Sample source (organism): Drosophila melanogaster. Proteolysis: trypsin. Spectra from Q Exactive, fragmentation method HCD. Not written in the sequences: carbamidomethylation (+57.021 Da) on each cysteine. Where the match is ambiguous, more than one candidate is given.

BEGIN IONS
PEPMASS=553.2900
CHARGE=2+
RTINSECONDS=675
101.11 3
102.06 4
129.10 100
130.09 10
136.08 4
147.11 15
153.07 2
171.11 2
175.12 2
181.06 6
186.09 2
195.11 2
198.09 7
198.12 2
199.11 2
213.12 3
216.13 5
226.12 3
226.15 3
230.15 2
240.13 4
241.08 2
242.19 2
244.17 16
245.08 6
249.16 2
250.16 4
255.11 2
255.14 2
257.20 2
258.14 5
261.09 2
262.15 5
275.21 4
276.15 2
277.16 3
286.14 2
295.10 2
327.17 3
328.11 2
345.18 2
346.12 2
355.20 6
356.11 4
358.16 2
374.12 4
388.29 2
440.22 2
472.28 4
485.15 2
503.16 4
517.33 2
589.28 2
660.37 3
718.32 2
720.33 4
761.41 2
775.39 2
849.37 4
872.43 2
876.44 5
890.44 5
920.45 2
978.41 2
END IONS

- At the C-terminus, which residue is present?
  Lysine, written K.

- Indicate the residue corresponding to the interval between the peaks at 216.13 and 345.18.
  Here the gap is 129.05, a match for glutamate (E) with its residue mass of 129.04.

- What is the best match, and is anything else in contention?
  SKEEDELKK, 0.99

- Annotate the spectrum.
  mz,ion
101.11,K immonium
102.06,E immonium
129.10,y1-H2O+
130.09,y1-NH3+
147.11,y1+
198.12,b2-H2O+
199.11,b2-NH3+
216.13,b2+
250.16,y4-H2O++
257.20,y2-H2O+
275.21,y2+
327.17,b3-H2O+
345.18,b3+
388.29,y3+
517.33,y4+
761.41,y6+
872.43,y7-H2O+
890.44,y7+

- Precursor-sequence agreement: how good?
  The calculated m/z is 553.2904, so the error is -0.7 ppm.

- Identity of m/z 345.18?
  Peak m/z 345.18 -> b3+: the first 3 residues (SKE), charge 1+.